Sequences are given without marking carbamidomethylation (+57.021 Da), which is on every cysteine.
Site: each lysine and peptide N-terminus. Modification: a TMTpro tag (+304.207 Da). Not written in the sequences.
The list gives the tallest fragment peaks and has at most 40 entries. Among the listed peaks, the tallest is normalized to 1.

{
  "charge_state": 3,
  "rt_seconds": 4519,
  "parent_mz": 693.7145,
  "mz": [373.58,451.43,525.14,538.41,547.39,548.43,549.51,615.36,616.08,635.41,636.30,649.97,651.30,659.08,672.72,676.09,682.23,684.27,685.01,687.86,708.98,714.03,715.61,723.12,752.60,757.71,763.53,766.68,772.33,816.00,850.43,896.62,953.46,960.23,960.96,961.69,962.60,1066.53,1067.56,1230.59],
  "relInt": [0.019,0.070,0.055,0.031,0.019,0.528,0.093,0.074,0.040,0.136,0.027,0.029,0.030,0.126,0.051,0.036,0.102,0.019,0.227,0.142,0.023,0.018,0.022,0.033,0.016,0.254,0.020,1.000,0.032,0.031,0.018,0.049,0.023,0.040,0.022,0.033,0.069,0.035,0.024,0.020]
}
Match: LMLSTSEYSQSPK (prob. 99%)
Mods: only the fixed ones
Formula: C79[13C]14H153N17[15N]4O29S
Theoretical neutral mass: 2078.1215 Da
Precursor error: +0.1 ppm
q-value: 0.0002
Protein match: TP53-binding protein 1 (TP53BP1, Q12888)
Protein positions: 515-527
Protein's organism: Homo sapiens
Precursor neutral mass: 2078.122 Da
Stretches of unproven order: L1-E7, Y8-S9
Peak annotations:
y1 +K	451.43
y2 +P	548.43
y3 +S	635.41
y4 +Q	763.53
b7	1066.53
b9++ +YS	659.08
b10++ +Q	723.12
b11++ +S	766.68
b9-H2O++	649.97
b11-H2O++ or y11-NH3++	757.71
precursor-H2O+++	687.86
y3 13C	636.30
b7 13C	1067.56

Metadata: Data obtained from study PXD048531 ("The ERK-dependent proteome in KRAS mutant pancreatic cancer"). Origin (species): Homo sapiens. Recorded for this sample: material: cultured cells; health: pancreatic ductal adenocarcinoma (KRAS mutant); extract: total peptides (global proteome); multiplexed conditions: SCH772984 1 uM vs vehicle (DMSO), 1 h and 24 h; fraction: 16. The protease here was trypsin. Instrument and fragmentation method: Orbitrap Fusion Lumos, CID. The fragment scans are low resolution (about ±0.5 m/z).